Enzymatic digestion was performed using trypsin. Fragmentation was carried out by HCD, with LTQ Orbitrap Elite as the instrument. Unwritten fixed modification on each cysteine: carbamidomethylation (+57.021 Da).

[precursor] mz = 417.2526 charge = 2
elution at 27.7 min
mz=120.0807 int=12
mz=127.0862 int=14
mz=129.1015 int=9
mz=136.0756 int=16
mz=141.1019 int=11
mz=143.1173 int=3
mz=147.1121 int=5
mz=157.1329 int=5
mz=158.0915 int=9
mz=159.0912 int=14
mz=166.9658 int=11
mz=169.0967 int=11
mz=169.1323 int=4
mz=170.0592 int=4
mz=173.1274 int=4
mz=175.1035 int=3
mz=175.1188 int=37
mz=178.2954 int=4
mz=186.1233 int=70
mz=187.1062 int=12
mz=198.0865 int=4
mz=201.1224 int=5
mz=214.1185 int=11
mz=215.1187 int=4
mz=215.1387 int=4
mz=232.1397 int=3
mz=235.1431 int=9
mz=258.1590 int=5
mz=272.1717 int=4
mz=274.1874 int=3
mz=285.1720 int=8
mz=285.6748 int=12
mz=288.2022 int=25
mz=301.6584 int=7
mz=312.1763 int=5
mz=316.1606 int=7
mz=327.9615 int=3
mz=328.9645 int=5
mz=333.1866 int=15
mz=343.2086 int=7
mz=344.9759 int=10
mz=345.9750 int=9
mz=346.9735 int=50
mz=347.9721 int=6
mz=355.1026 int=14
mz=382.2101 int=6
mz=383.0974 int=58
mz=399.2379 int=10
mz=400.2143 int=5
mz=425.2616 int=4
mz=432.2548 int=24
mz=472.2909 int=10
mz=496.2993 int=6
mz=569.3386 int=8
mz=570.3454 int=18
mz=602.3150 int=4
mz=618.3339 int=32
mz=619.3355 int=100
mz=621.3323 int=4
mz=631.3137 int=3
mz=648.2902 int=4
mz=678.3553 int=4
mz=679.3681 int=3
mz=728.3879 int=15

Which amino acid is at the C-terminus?
R = arginine.

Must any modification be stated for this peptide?
Modifications to report: none.

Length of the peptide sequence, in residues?
The peptide has 7 residues.

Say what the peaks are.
{"y1 +R": 175.1188, "y2 +I": 288.2022, "b2 +KG": 186.1233, "b3 +F": 333.1866, "b4 +V": 432.2548, "y1-NH3": 158.0915, "b2-NH3": 169.0967, "b3-NH3": 316.1606, "Imm-F": 120.0807}

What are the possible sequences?
- KGFVNIR 90%

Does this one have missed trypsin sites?
1 skipped, after K1.